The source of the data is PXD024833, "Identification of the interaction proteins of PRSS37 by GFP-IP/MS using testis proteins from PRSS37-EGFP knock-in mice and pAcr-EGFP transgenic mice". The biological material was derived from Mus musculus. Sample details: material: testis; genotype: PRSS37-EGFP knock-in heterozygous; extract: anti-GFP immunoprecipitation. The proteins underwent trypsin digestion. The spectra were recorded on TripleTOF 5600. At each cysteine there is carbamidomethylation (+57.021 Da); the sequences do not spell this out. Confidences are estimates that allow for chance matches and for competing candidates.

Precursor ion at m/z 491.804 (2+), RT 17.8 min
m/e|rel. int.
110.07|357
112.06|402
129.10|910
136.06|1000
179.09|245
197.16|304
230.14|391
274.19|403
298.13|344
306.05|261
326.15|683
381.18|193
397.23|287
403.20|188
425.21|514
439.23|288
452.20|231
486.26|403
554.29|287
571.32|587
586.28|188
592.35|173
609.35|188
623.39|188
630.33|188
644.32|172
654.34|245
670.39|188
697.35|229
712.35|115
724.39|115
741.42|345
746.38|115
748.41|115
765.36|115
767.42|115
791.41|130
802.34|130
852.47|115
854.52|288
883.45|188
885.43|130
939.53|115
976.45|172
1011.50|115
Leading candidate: KIAVPNNVK
Est. probability: 99%
Mods: none | Chemical formula: C44H79N13O12 | Monoisotopic mass: 981.5971 Da | Explained intensity: 23% | Bonds covered: 5 of 8 | Precursor neutral mass: 981.593 Da | Stretches of unproven order: P5-N6, N7-K9
Peak labels: y(1)-18 = 129.10 | y(5)-17 = 554.29 | y(5) = 571.32 | b(6) = 623.39 | y(6) = 670.39 | y(7)-17 = 724.39 | y(7) = 741.42 | y(8) = 854.52